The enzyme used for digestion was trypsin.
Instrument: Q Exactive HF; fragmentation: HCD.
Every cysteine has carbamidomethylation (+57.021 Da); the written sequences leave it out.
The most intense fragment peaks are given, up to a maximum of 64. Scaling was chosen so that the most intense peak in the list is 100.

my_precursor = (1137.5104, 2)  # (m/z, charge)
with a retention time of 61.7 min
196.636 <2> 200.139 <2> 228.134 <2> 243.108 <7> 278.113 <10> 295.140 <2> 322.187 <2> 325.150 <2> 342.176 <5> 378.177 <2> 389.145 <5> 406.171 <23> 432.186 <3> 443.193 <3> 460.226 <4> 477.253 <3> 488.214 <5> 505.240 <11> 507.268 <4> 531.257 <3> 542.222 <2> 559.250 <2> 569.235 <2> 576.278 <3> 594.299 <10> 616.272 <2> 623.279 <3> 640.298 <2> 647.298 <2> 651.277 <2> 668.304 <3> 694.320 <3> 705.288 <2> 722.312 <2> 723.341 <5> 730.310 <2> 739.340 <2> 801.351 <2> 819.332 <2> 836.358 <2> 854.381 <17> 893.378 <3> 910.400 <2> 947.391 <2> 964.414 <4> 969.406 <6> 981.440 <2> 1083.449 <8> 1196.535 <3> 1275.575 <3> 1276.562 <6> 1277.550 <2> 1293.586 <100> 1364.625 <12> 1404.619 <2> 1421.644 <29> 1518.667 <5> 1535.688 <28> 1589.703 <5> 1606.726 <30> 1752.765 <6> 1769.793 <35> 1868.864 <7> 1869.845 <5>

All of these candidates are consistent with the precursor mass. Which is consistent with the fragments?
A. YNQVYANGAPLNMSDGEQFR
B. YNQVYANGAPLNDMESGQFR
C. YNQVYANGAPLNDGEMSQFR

Option B.

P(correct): 99%
Annotated peaks: 322.19: y2 | 507.27: y4 | 594.30: y5 | 723.34: y6 | 854.38: y7 | 969.41: y8 | 1083.45: y9 | 1196.54: y10 | 1293.59: y11 | 647.30: y11^2 | 1364.63: y12 | 1421.64: y13 | 1535.69: y14 | 1606.73: y15 | 1769.79: y16 | 1868.86: y17 | 278.11: b2 | 406.17: b3 | 505.24: b4 | 668.30: b5 | 739.34: b6 | 910.40: b8 | 981.44: b9 | 1275.58: y11-H2O | 1276.56: y11-NH3 | 1404.62: y13-NH3 | 1518.67: y14-NH3 | 1589.70: y15-NH3 | 1752.77: y16-NH3 | 389.15: b3-NH3 | 488.21: b4-NH3 | 651.28: b5-NH3 | 722.31: b6-NH3 | 836.36: b7-NH3 | 893.38: b8-NH3 | 964.41: b9-NH3 | 378.18: a3 | 200.14: int QV-CO | 228.13: int QV | 243.11: int NQ | 342.18: int NQV